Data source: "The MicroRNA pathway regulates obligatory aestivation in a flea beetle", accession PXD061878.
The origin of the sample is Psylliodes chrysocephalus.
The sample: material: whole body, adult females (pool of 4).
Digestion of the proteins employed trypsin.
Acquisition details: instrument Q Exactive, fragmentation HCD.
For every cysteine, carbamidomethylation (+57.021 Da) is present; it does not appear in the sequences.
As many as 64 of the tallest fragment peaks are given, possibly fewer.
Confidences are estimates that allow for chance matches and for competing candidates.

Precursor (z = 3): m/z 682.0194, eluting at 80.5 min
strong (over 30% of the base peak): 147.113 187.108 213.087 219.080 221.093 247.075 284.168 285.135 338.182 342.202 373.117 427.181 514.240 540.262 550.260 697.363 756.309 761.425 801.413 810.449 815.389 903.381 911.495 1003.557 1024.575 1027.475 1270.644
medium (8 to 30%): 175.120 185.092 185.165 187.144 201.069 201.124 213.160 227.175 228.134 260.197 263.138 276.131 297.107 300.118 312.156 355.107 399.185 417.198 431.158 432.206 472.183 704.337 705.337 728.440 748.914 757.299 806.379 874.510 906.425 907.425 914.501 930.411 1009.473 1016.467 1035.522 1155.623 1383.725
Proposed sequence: MN(deam)TTVLLDMITLGENIHK, 98%
Modifications: deamidation on N2; Formula: C88H150N22O29S2; Theoretical neutral mass: 2043.0380 Da; Precursor mass error: -0.8 ppm; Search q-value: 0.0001; Neutral mass: 2043.036 Da
Interpreted peaks:
m/z 147.113: y1
m/z 219.080: a2
m/z 247.075: b2
m/z 284.168: y2
m/z 312.156: y5-NH3(2+)
m/z 342.202: LLD internal
m/z 417.198: N(deam)TTV internal
m/z 431.158: b4-H2O
m/z 697.363: y6
m/z 748.914: y13(2+)
m/z 810.449: y7
m/z 911.495: y8
m/z 1024.575: y9
m/z 1155.623: y10
m/z 1270.644: y11
m/z 1383.725: y12